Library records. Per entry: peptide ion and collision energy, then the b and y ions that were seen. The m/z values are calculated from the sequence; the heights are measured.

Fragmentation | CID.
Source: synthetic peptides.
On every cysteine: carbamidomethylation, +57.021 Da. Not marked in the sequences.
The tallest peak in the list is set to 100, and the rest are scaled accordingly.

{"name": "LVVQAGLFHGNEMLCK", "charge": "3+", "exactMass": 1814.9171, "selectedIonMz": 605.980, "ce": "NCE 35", "m_z": [210.617,213.160,276.138,307.143,312.228,397.680,420.228,426.191,440.287,483.282,494.721,511.324,551.268,568.255,568.345,624.797,633.336,653.308,680.311,681.429,688.826,698.856,752.855,755.398,794.354,802.390,828.498,835.413,851.924,965.557,988.434,1022.578,1135.502,1136.621,1265.664,1305.608,1376.645,1396.704,1509.788], "y": [1,7,1,1,2,1,1,1,1,1,1,3,1,3,3,1,1,7,1,1,16,1,17,1,1,100,1,1,3,1,1,1,1,1,1,1,1,1,1], "annotation": ["y3++","b2","y4++","y2","b3","y6++","y3","y7++","b4","b9++","y8++","b5","y4","y9++","b6","y10++","b12++","y11++","y5","b7","y12++","b13++","y13++","b14++","y6","y14++","b8","b15++","y15++","b9","y8","b10","y9","b11","b12","y11","y12","b13","b14"]}

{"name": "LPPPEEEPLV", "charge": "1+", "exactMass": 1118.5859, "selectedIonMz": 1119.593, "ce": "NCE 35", "m_z": [328.223,405.250,457.266,534.292,586.308,663.335,715.351,792.377,812.404,889.430,909.456,1002.514,1006.509], "y": [1,1,1,2,1,4,1,37,3,3,100,20,40], "annotation": ["y3","b4","y4","b5","y5","b6","y6","b7","y7","b8","y8","b9","y9"]}

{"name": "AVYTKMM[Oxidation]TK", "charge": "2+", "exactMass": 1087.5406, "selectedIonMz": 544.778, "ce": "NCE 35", "m_z": [171.113,248.160,282.163,327.669,334.176,378.193,395.196,421.201,435.224,459.725,471.725,509.259,526.236,563.319,654.331,694.359,755.379,841.395,918.442,942.442,1017.511], "y": [3,2,1,1,4,2,4,1,5,100,1,7,24,2,13,3,23,2,28,3,1], "annotation": ["b2","y2","b5++","y5++","b3","y6++","y3","b7++","b4","y7++","b8++","y8++","y4","b5","y5","b6","y6","b7","y7","b8","y8"]}

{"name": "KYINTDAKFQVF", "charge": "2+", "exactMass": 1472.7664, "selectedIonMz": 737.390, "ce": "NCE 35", "m_z": [265.155,292.166,368.187,370.211,393.213,405.250,478.248,519.293,535.269,540.282,541.287,605.317,620.340,654.851,668.377,673.343,739.414,806.404,854.441,934.499,955.488,1069.531,1081.568,1182.615,1209.626,1308.695,1345.679], "y": [4,6,1,2,3,13,1,5,1,6,5,29,11,100,10,6,1,26,11,27,11,16,17,16,10,1,12], "annotation": ["y2","b2","b6++","y6++","y3","b3","y8++","b4","y9++","y4","b9++","b10++","b5","b11++","y5","y11++","y6","b7","y7","b8","y8","y9","b9","y10","b10","b11","y11"]}

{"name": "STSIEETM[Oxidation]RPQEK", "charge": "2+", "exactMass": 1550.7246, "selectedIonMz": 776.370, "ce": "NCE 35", "m_z": [276.119,276.155,389.203,402.705,404.214,453.229,501.267,517.750,518.246,526.240,574.766,582.272,638.796,638.814,647.288,657.368,682.330,703.317,732.854,748.336,804.403,895.371,905.451,1034.494,1051.472,1148.525,1163.536,1276.584,1276.620,1363.652,1405.626], "y": [8,8,3,1,1,2,79,24,24,1,3,30,40,40,7,50,100,15,16,6,31,3,77,73,74,3,80,32,32,10,38], "annotation": ["b3","y2","b4","y6++","y3","y7++","y4","y8++","b5","b9++","b10++","y9++","b11++","y10++","b6","y5","y11++","b12++","y12++","b7","y6","b8","y7","y8","b9","b10","y9","b11","y10","y11","b12"]}

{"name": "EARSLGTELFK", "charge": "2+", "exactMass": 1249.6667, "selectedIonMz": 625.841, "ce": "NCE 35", "m_z": [201.087,279.156,294.181,319.181,357.188,358.190,404.234,407.265,422.712,444.220,479.254,525.801,536.308,552.788,557.304,561.319,614.326,637.356,694.377,715.373,807.461,844.416,894.493,957.500,1050.594,1104.568,1121.631], "y": [8,1,23,2,6,2,6,19,6,5,27,9,6,13,6,100,12,5,10,10,3,56,10,76,2,57,6], "annotation": ["b2","b5++","y2","y5++","b3","b7++","y7++","y3","b8++","b4","b9++","y9++","y4","b10++","b5","y10++","b6","y5","y6","b7","y7","b8","y8","b9","y9","b10","y10"]}

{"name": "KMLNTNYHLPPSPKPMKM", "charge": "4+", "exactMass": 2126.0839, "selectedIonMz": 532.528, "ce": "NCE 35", "m_z": [150.058,187.117,205.101,212.119,244.138,244.470,253.627,260.143,278.153,338.182,366.201,372.527,373.227,375.877,409.194,421.563,433.215,437.229,458.243,466.240,475.918,487.270,498.590,501.745,506.247,506.770,541.289,547.614,558.287,563.312,585.629,588.317,606.813,617.320,623.323,631.841,634.341,655.340,660.018,667.004,698.856,702.360,713.373,731.394,747.382,770.394,811.430,818.426,820.918,859.956,865.424,877.939,915.479,925.476,934.482,989.524,1002.483,1012.532,1115.567,1125.616,1262.675,1396.704,1425.738,1493.757], "y": [1,1,1,1,2,2,4,3,6,2,13,3,3,6,9,22,15,5,17,10,21,23,14,41,88,88,4,6,40,13,10,5,15,36,66,10,51,23,35,100,16,9,15,11,5,9,5,4,6,8,12,29,8,11,10,1,3,9,15,1,1,1,1,1], "annotation": ["y1","b3++","y3++","y5+++","b4++","y6+++","y4++","b2","y2","y9+++","y6++","b9+++","b3","y10+++","y3","y11+++","b7++","b11+++","y8++","b12+++","y12+++","b4","b13+++","b8++","y4","y9++","b14+++","y14+++","b9++","y10++","y15+++","b5","b10++","b16+++","y16+++","y11++","y5","b11++","b17+++","y17+++","b12++","b6","y12++","y6","b13++","y13++","b14++","y7","y14++","b15++","b7","y15++","y8","b16++","y16++","b17++","b8","y9","b9","y10","y11","b12","y12","b13"]}

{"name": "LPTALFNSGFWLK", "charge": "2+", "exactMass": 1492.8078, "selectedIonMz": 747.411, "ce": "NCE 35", "m_z": [211.144,260.197,312.192,369.203,383.229,426.224,446.276,496.313,499.758,556.300,593.345,642.343,643.381,650.366,690.869,737.398,757.424,844.456,851.441,901.478,998.509,1048.546,1111.594,1182.631,1234.625,1283.678,1347.710,1380.731], "y": [1,4,3,1,18,1,12,15,1,3,7,4,11,13,73,17,4,3,45,2,100,6,38,22,6,23,7,2], "annotation": ["b2","y2","b3","y6++","b4","y7++","y3","b5","y8++","y9++","y4","y11++","b6","y5","y12++","y6","b7","b8","y7","b9","y8","b10","y9","y10","b11","y11","b12","y12"]}

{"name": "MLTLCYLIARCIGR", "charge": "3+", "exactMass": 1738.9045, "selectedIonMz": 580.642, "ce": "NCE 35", "m_z": [173.116,175.119,232.140,245.132,253.131,331.182,345.224,346.180,366.700,423.242,459.264,479.784,505.255,561.316,618.336,619.294,641.331,661.356,697.873,698.351,732.393,748.397,754.893,782.358,783.404,804.939,845.477,895.442,1008.526,1079.563], "y": [1,1,1,7,1,1,1,2,2,3,1,1,1,4,1,1,21,1,15,15,1,100,1,1,1,16,1,1,1,1], "annotation": ["y3++","y1","y2","b2","y4++","y5++","y3","b3","y6++","y7++","b4","y8++","y4","y9++","b10++","b5","y10++","y5","y11++","b11++","y6","y12++","b12++","b6","b13++","y13++","y7","b7","b8","b9"]}